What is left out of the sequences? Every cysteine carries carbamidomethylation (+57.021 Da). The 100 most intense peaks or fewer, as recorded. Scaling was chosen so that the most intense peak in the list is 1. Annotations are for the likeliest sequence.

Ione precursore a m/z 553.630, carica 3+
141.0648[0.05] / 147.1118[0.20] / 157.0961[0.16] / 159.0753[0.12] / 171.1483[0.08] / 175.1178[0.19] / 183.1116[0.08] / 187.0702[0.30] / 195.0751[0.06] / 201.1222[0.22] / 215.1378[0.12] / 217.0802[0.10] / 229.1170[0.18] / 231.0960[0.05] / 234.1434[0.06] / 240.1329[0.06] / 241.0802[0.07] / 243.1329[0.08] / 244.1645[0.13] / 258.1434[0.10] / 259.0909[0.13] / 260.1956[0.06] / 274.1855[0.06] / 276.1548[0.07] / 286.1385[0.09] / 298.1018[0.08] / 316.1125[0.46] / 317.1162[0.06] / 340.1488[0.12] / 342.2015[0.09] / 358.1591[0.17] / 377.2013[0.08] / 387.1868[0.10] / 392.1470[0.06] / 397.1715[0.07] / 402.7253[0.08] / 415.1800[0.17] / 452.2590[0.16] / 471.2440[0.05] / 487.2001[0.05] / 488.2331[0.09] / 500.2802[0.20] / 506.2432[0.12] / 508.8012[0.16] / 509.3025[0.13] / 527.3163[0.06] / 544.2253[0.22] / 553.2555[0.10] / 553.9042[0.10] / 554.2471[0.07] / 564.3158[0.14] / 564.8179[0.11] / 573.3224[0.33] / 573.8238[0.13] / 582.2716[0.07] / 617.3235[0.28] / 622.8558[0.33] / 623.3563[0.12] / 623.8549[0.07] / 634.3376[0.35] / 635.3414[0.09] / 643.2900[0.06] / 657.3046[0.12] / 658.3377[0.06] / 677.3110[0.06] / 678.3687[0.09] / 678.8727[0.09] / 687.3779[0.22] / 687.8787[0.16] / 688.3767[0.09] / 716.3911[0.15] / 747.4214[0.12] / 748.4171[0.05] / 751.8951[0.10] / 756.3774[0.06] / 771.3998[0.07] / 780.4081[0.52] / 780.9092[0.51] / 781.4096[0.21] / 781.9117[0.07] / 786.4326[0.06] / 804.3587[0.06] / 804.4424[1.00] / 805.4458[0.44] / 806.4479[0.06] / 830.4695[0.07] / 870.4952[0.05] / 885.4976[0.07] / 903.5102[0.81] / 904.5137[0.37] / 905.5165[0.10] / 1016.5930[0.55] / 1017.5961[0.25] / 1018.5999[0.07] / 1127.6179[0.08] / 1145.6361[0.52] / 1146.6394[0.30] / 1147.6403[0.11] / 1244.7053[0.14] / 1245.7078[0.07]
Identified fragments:
m/z 147.1118: y1
m/z 276.1548: y2
m/z 377.2013: y3
m/z 506.2432: y4
m/z 634.3376: y5
m/z 747.4214: y6
m/z 804.4424: y7
m/z 402.7253: y7 2+
m/z 903.5102: y8
m/z 452.2590: y8 2+
m/z 1016.5930: y9
m/z 508.8012: y9 2+
m/z 1145.6361: y10
m/z 573.3224: y10 2+
m/z 1244.7053: y11
m/z 622.8558: y11 2+
m/z 687.3779: y12 2+
m/z 751.8951: y13 2+
m/z 780.4081: y14 2+
m/z 157.0961: b2
m/z 286.1385: b3
m/z 415.1800: b4
m/z 643.2900: b6
m/z 756.3774: b7
m/z 488.2331: y4-H2O
m/z 786.4326: y7-H2O
m/z 885.4976: y8-H2O
m/z 1127.6179: y10-H2O
m/z 564.3158: y10-H2O 2+
m/z 678.3687: y12-H2O 2+
m/z 771.3998: y14-H2O 2+
m/z 397.1715: b4-H2O
m/z 258.1434: a3
m/z 387.1868: a4
m/z 159.0753: internal-GE-CO
m/z 187.0702: internal-GE
m/z 201.1222: internal-EV-CO
m/z 215.1378: internal-EI-CO
m/z 229.1170: internal-EV
m/z 231.0960: internal-ET
m/z 241.0802: internal-EE-H2O
m/z 243.1329: internal-EI
m/z 259.0909: internal-EE
m/z 298.1018: internal-GEE-H2O
m/z 316.1125: internal-GEE
m/z 340.1488: internal-EEV-H2O
m/z 342.2015: internal-VEI
m/z 358.1591: internal-EEV
m/z 471.2440: internal-EVEI
m/z 487.2001: internal-EEVE
m/z 317.1162: internal-GEE M+1
m/z 509.3025: y9 2+ M+1
m/z 564.8179: y10-H2O 2+ M+1
m/z 573.8238: y10 2+ M+1
m/z 623.3563: y11 2+ M+1
m/z 623.8549: y11 2+ M+2
m/z 635.3414: y5 M+1
m/z 678.8727: y12-H2O 2+ M+1
m/z 687.8787: y12 2+ M+1
m/z 688.3767: y12 2+ M+2
m/z 780.9092: y14 2+ M+1
m/z 781.4096: y14 2+ M+2
m/z 781.9117: y14 2+ M+3
m/z 805.4458: y7 M+1
m/z 806.4479: y7 M+2
m/z 904.5137: y8 M+1
m/z 905.5165: y8 M+2
m/z 1017.5961: y9 M+1
m/z 1018.5999: y9 M+2
m/z 1146.6394: y10 M+1
m/z 1147.6403: y10 M+2
m/z 1245.7078: y11 M+1
Call: VGEEVEIVGIKETQ[Deamidated]K
Chance of being right: 99%
Alternatives: none
PTMs: deamidation on Q14 | Chemical formula: C72H123N17O27 | Cleavages seen: 14 of 14 | Neutral mass: 1657.868 Da | Order not shown by the fragments: none

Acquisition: Digestion protease: trypsin. MS/MS on Orbitrap Fusion Lumos, fragmentation by HCD.